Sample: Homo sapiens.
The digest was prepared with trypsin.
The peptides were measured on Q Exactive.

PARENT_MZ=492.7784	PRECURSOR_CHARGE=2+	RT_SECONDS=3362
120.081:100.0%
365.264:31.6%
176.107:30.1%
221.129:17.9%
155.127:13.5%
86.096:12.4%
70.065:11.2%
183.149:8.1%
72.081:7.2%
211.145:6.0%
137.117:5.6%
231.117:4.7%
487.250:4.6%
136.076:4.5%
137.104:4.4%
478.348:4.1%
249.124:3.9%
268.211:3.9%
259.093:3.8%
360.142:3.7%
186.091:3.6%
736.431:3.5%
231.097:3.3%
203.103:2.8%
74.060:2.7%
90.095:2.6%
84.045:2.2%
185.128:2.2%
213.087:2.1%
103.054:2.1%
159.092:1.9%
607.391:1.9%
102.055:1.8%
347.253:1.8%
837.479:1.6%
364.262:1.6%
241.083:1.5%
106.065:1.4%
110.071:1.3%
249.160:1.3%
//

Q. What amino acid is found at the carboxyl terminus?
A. K (lysine).

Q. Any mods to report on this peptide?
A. Yes, as follows: a heavy SILAC label on K8.

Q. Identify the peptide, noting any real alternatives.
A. FTEEIPLK[+8.0142]
Estimated confidence: almost certain

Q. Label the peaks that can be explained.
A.
mz,ion
70.065,P immonium
74.060,T immonium
84.045,E-H2O immonium
86.096,L/I immonium
102.055,E immonium
120.081,F immonium
137.117,y1-H2O
155.127,y1
183.149,IP-CO internal
203.103,TE-CO internal
211.145,IP internal
213.087,TE-H2O internal
221.129,a2
231.097,TE internal
241.083,EE-H2O internal
249.124,b2
259.093,EE internal
268.211,y2
347.253,y3-H2O
360.142,TEE internal
365.264,y3
478.348,y4
607.391,y5
736.431,y6
837.479,y7

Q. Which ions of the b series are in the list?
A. b2.

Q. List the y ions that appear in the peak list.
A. y1, y2, y3, y4, y5, y6 and y7.

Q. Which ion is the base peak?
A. Ion F immonium is the peak at m/z 120.081: the immonium ion of phenylalanine.

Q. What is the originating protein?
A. Insulin-like growth factor 2 mRNA-binding protein 3 (IGF2BP3, O00425), residues 273 to 280.